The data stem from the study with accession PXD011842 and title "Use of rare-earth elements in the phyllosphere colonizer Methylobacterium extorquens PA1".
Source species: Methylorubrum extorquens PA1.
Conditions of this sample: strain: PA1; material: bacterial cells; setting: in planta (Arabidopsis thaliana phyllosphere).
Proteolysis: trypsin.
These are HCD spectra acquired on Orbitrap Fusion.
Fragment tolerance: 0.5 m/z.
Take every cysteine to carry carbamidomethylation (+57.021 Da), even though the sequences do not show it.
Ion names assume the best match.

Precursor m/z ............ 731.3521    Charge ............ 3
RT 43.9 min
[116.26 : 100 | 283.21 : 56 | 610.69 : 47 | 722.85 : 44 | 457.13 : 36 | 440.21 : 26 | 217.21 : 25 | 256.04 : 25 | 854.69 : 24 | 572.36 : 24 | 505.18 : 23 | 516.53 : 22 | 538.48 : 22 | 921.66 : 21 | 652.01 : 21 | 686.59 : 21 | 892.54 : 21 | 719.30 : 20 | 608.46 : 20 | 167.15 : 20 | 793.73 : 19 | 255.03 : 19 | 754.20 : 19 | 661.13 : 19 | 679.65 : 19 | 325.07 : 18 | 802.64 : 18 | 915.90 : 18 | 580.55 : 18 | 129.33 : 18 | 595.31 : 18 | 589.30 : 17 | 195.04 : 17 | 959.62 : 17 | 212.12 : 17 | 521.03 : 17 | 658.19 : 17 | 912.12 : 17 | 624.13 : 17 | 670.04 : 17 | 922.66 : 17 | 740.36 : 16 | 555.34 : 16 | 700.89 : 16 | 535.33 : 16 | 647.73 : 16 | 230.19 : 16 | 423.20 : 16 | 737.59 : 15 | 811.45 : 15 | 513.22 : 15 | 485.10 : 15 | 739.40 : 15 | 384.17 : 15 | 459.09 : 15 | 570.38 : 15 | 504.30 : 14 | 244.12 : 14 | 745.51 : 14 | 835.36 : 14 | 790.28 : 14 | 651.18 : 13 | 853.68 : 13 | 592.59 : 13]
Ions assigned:
116.26,y1 +P
686.59,y7
854.69,y9 +PA
679.65,b6
793.73,b8 +GG
921.66,b9 +Q
505.18,b10^2 +S
670.04,b13^2 +QTT
754.20,b15^2 +PA
610.69,b12-H2O^2
538.48,a5
Suggested sequence: MLPHSLGGQSQTTPANPSASNP (confidence 90%)
Modifications: none
Error: +0.8 ppm
Matched intensity: 25%
Bond coverage: 7 of 21
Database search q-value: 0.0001
Observed mass: 2191.034 Da
Residues whose order the peaks leave open: M1-L6, Q11-T13, P14-A15, N16-N21